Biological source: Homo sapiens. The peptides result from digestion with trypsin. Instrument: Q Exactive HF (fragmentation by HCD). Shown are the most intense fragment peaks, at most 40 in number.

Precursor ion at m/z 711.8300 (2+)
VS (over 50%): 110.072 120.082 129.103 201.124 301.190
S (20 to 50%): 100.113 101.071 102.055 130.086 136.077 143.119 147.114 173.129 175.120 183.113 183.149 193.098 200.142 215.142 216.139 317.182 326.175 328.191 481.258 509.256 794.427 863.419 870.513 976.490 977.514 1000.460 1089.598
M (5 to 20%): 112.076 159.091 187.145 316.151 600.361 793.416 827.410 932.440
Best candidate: EVDFDTFFTSSK
Posterior probability: 60%
Could also be: none of these (confidence 40%)
Precursor neutral mass: 1421.645 Da
Ion assignments: 120.082 is immonium F; 201.124 is a_2+; 129.103 is y_1-H2O+; 147.114 is y_1+; 102.055 is a_1+; 130.086 is y_1-NH3+; 932.440 is y_8+; 316.151 is a_3+